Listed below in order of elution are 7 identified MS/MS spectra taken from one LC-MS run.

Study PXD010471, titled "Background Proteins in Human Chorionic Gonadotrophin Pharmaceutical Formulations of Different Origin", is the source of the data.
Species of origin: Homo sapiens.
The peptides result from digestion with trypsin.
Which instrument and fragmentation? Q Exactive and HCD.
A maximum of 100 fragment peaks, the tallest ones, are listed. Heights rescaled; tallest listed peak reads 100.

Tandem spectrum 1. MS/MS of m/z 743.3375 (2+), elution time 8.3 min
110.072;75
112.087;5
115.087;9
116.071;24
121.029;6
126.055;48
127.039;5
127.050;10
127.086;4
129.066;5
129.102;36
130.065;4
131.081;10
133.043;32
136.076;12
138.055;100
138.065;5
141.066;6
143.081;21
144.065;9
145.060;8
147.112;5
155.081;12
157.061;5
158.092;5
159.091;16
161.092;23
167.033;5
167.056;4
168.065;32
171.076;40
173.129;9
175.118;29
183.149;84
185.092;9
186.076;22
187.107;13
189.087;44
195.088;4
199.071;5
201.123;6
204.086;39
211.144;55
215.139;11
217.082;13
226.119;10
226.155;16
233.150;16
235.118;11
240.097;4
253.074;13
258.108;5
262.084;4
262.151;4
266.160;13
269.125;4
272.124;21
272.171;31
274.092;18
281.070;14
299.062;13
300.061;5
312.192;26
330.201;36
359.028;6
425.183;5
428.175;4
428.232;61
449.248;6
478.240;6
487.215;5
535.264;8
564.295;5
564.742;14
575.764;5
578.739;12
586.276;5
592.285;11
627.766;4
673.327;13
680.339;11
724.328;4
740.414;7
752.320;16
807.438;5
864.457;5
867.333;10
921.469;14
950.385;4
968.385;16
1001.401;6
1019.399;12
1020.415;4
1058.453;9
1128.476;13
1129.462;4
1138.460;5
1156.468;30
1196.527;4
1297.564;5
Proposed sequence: STTDC(+57.02)GGPKDHPLT
How sure: 99%
Other candidates: none found
Modifications: carbamidomethylation on C5
Share of listed intensity explained: 29%
Observed mass: 1484.660 Da
Peptide ends: one end was not made by the enzyme
What each peak is: 110.072 immonium H | 133.043 immonium C(cam) | 161.092 a(2) | 171.076 b(2)-18 | 189.087 b(2) | 215.139 y(2)-18 | 233.150 y(2) | 272.124 b(3)-18 | 312.192 y(3)-18 | 330.201 y(3) | 449.248 y(4)-18 | 478.240 int PKDH | 578.739 b(11)^2+ | 807.438 y(7) | 864.457 y(8) | 921.469 y(9) | 1001.401 b(10)-18 | 1019.399 b(10) | 1128.476 a(11) | 1138.460 b(11)-18 | 1156.468 b(11) | 1196.527 y(11) | 1297.564 y(12)

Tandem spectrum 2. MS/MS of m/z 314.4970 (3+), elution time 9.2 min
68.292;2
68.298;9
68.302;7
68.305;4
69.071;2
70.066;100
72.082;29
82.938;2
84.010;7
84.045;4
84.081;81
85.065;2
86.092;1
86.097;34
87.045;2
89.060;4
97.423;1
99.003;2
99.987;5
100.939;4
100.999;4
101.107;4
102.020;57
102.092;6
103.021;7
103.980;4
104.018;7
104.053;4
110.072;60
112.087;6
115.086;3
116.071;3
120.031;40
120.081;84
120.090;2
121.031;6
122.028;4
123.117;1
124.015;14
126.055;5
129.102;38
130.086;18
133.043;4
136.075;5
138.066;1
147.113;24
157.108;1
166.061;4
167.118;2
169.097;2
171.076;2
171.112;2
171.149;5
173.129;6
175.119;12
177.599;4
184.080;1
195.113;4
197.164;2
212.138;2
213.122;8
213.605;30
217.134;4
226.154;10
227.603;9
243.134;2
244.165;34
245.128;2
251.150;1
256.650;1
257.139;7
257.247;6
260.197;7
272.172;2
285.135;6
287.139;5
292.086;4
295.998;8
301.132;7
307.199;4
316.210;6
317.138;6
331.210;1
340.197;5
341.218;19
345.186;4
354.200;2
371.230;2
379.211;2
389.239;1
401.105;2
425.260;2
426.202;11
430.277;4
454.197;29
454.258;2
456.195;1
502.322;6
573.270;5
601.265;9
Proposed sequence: RC(+57.02)HFPPK
How sure: 90%
Other candidates: none found
Modifications: carbamidomethylation on C2
Share of listed intensity explained: 53%
Protein's organism: Homo sapiens
Observed mass: 940.469 Da
Peptide ends: one end was not made by the enzyme
What each peak is: 70.066 immonium P | 84.081 immonium K-17 | 101.107 immonium K | 110.072 immonium H | 112.087 immonium R-17 | 120.081 immonium F | 129.102 y(1)-18 | 130.086 y(1)-17 | 133.043 immonium C(cam) | 147.113 y(1) | 171.112 y(3)^2+ | 226.154 y(2)-18 | 227.603 b(3)^2+ | 244.165 y(2) | 317.138 b(2) | 341.218 y(3) | 426.202 a(3) | 454.197 b(3) | 573.270 a(4) | 601.265 b(4)

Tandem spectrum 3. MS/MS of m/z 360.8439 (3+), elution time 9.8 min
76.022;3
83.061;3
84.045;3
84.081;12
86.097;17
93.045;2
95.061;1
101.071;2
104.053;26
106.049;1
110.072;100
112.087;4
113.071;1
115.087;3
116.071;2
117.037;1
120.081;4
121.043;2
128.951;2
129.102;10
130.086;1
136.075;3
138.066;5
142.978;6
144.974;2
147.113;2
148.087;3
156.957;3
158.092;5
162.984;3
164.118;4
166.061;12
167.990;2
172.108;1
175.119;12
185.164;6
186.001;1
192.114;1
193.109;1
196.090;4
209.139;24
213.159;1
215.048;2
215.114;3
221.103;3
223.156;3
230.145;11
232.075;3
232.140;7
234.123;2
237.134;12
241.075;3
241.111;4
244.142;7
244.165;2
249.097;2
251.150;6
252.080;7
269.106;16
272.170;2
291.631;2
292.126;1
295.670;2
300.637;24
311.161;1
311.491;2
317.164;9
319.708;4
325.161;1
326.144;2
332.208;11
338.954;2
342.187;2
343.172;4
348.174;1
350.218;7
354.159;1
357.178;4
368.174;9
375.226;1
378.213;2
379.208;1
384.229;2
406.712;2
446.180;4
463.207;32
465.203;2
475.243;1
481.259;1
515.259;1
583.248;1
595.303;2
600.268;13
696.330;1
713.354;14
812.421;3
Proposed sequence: MHVLHCQGR
How sure: 99%
Other candidates: none found
Modifications: none
Share of listed intensity explained: 68%
Protein's organism: Homo sapiens
Observed mass: 1079.510 Da
What each peak is: 84.045 immonium Q-17 | 86.097 immonium L/I | 101.071 immonium Q | 104.053 immonium M | 110.072 immonium H | 112.087 immonium R-17 | 158.092 y(1)-17 | 175.119 y(1) | 185.164 int VL-28 | 209.139 int HV-28 | 213.159 int VL | 215.114 y(2)-17 | 223.156 int LH-28 | 232.075 int CQ | 232.140 y(2) | 237.134 int HV | 241.075 int HC | 241.111 a(2) | 251.150 int LH | 269.106 b(2) | 292.126 y(5)-17^2+ | 300.637 y(5)^2+ | 317.164 y(8)^3+ | 342.187 y(3)-18 | 343.172 y(3)-17 | 350.218 int HVL | 354.159 int LHC | 357.178 y(6)^2+ | 368.174 b(3) | 406.712 y(7)^2+ | 446.180 y(4)-17 | 463.207 y(4) | 475.243 y(8)^2+ | 481.259 b(4) | 600.268 y(5) | 696.330 y(6)-17 | 713.354 y(6) | 812.421 y(7)

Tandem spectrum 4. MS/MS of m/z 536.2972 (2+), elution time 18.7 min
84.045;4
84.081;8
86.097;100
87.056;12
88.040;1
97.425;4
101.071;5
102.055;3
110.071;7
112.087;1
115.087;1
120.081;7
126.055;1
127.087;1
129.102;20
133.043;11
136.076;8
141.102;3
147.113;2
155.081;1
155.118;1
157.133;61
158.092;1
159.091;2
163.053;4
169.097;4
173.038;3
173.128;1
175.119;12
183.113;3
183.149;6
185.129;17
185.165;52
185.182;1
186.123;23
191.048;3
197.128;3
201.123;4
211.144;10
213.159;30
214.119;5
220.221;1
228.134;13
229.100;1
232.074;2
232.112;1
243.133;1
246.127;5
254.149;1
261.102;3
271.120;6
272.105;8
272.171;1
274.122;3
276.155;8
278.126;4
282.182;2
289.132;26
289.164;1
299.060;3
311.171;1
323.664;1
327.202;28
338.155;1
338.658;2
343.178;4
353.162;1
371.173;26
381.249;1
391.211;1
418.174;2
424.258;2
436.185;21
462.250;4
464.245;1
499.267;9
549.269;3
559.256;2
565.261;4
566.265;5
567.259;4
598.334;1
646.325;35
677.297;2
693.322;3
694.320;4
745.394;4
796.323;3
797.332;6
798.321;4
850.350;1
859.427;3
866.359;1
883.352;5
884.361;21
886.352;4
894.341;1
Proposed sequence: VLNVPLC(+57.02)KE
How sure: 99%
Other candidates: none found
Modifications: carbamidomethylation on C7
Share of listed intensity explained: 48%
Protein's organism: Homo sapiens
Observed mass: 1070.580 Da
Peptide ends: one end was not made by the enzyme
What each peak is: 84.045 immonium E-18 | 84.081 immonium K-17 | 86.097 immonium L/I | 87.056 immonium N | 102.055 immonium E | 133.043 immonium C(cam) | 185.165 a(2) | 213.159 b(2) | 276.155 y(2) | 311.171 int NVP | 323.664 y(5)^2+ | 327.202 b(3) | 371.173 int PLC(+57.02) | 418.174 y(3)-18 | 436.185 y(3) | 499.267 int PLC(+57.02)K | 549.269 y(4) | 646.325 y(5) | 745.394 y(6) | 859.427 y(7)

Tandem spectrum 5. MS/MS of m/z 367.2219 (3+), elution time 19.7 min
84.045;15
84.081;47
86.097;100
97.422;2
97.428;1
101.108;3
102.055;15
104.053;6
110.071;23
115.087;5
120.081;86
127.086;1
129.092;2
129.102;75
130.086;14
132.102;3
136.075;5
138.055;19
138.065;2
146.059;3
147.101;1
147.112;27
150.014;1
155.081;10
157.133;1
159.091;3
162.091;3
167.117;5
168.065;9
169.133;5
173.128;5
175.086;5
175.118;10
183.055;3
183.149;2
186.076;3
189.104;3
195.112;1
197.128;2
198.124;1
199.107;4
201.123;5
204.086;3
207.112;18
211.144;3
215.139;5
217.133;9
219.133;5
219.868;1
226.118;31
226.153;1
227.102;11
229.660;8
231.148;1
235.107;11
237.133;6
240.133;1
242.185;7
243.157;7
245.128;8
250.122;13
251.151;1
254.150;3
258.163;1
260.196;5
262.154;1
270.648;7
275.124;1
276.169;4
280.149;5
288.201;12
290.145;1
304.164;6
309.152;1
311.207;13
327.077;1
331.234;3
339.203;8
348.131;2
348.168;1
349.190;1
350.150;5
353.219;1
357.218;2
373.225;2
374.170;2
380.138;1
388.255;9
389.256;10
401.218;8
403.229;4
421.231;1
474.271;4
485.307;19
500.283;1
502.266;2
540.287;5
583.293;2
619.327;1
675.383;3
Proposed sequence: IKFPEPGAIK
How sure: 90%
Other candidates: none found
Modifications: none
Share of listed intensity explained: 58%
Protein's organism: Homo sapiens
Observed mass: 1098.644 Da
Peptide ends: one end was not made by the enzyme
What each peak is: 84.045 immonium E-18 | 84.081 immonium K-17 | 86.097 immonium L/I | 101.108 immonium K | 102.055 immonium E | 120.081 immonium F | 129.102 y(1)-18 | 130.086 y(1)-17 | 147.112 y(1) | 226.118 int PGA | 242.185 b(2) | 243.157 y(5)^2+ | 260.196 y(2) | 331.234 y(3) | 339.203 int PGAI | 373.225 int KFP | 374.170 int FPE | 388.255 y(4) | 389.256 b(3) | 485.307 y(5) | 502.266 int KFPE

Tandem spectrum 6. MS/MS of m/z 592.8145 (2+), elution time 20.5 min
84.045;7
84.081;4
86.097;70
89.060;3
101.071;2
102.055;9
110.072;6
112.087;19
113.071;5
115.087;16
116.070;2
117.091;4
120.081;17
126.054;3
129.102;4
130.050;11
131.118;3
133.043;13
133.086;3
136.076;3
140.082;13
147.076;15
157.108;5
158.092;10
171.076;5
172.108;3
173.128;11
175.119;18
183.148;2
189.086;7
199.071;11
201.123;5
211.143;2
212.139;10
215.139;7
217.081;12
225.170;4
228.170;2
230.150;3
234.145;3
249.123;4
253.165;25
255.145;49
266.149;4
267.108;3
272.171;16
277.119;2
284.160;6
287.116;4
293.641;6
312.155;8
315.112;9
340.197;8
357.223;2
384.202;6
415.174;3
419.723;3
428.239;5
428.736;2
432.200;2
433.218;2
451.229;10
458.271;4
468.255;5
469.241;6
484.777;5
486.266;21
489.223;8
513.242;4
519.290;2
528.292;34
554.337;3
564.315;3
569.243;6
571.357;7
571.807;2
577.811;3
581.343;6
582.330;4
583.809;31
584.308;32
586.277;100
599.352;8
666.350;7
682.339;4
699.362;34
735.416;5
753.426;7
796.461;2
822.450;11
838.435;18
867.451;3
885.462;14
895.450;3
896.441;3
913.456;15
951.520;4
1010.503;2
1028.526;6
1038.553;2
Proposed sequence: ESIRLPGC(+57.02)PR
How sure: 99%
Other candidates: none found
Modifications: carbamidomethylation on C8
Share of listed intensity explained: 72%
Observed mass: 1183.614 Da
Peptide ends: one end was not made by the enzyme
What each peak is: 84.045 immonium E-18 | 86.097 immonium L/I | 102.055 a(1) | 112.087 immonium R-17 | 133.043 immonium C(cam) | 157.108 y(1)-18 | 158.092 y(1)-17 | 173.128 int SI-28 | 175.119 y(1) | 183.148 int LP-28 | 189.086 a(2) | 199.071 b(2)-18 | 201.123 int SI | 211.143 int LP | 217.081 b(2) | 255.145 y(2)-17 | 272.171 y(2) | 293.641 y(5)^2+ | 312.155 b(3)-18 | 315.112 int PGC(+57.02) | 340.197 b(6)-17^2+ | 357.223 int SIR | 415.174 y(3)-17 | 419.723 y(7)-17^2+ | 428.239 y(7)^2+ | 432.200 y(3) | 458.271 a(4) | 468.255 b(4)-18 | 469.241 b(4)-17 | 484.777 y(8)^2+ | 486.266 b(4) | 489.223 y(4) | 519.290 y(9)-18^2+ | 528.292 y(9)^2+ | 569.243 y(5)-17 | 571.357 a(5) | 581.343 b(5)-18 | 582.330 b(5)-17 | 583.809 precursor-18^2+ | 584.308 precursor-17^2+ | 586.277 y(5) | 599.352 b(5) | 682.339 y(6)-17 | 699.362 y(6) | 735.416 b(7)-18 | 753.426 b(7) | 838.435 y(7)-17 | 885.462 a(8) | 895.450 b(8)-18 | 913.456 b(8) | 951.520 y(8)-17 | 1010.503 b(9) | 1038.553 y(9)-17

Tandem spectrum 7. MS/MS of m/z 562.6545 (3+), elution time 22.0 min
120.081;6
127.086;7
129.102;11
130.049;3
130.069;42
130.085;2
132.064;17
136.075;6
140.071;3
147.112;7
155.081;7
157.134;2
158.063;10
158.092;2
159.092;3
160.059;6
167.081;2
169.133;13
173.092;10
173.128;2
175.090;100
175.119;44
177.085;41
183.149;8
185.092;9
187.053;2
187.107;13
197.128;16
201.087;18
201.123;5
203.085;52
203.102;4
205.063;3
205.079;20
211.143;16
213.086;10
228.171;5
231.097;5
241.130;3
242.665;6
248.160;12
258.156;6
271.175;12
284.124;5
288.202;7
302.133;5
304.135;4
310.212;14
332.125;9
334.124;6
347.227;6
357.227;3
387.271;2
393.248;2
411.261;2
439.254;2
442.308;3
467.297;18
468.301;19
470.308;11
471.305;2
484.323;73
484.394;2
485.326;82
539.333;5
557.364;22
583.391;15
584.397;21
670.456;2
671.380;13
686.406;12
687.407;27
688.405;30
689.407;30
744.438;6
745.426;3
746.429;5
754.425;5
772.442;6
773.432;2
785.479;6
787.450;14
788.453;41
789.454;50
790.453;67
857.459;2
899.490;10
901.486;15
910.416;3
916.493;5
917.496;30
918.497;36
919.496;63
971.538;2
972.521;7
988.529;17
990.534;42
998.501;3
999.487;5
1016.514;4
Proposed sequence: TRVLSNTEDLPLVTK
How sure: 90%
Other candidates: none found
Modifications: none
Share of listed intensity explained: 11%
Observed mass: 1684.942 Da
Peptide ends: one end was not made by the enzyme
What each peak is: 129.102 y(1)-18 | 130.085 y(1)-17 | 147.112 y(1) | 241.130 b(2)-17 | 248.160 y(2) | 258.156 b(2) | 347.227 y(3) | 357.227 b(3) | 393.248 y(7)^2+ | 442.308 y(4)-18 | 470.308 b(4) | 539.333 b(5)-18 | 557.364 y(5) | 670.456 y(6) | 671.380 b(6) | 744.438 a(7) | 754.425 b(7)-18 | 772.442 b(7) | 785.479 y(7) | 901.486 b(8) | 998.501 b(9)-18 | 999.487 b(9)-17 | 1016.514 b(9)